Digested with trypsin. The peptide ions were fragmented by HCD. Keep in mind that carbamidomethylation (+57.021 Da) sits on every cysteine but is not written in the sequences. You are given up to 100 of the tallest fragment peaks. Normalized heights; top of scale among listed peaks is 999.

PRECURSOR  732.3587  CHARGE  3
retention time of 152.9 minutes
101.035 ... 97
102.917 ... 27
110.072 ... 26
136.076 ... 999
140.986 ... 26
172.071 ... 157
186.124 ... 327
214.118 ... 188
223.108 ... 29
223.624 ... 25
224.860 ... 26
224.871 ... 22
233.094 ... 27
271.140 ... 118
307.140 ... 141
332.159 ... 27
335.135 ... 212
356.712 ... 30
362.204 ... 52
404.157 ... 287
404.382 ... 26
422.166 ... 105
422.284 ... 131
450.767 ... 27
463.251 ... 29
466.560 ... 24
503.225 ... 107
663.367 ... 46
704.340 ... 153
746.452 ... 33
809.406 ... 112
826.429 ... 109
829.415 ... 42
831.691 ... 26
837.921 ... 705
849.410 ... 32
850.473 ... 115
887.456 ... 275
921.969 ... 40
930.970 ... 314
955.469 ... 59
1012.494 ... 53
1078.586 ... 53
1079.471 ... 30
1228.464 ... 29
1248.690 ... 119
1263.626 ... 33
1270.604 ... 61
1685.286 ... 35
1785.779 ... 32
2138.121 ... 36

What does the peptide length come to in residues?
It contains 20 residues.

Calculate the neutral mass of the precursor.
By the relation M = (m/z − 1.00728) × 3, M is 2194.054 Da.

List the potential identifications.
(carb)-GAYSVGPLHSDLEYTVTSQK
Chance of being right: 99%

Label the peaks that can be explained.
y3 (362.204), y4 (463.251), y6 (663.367), y7 (826.429), y8 (955.469), y11 (1270.604), y12^2 (704.340), y14^2 (809.406), y15^2 (837.921), y16^2 (887.456), y17^2 (930.970), b1 (101.035), b2 (172.071), b3 (335.135), b4 (422.166), y15-NH3^2 (829.415), y17-H2O^2 (921.969), b4-H2O (404.157), b5-H2O (503.225), a3 (307.140), H immonium (110.072), Y immonium (136.076)

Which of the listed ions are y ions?
y3, y4, y6, y7, y8, y11, y12, y14, y15, y16 and y17.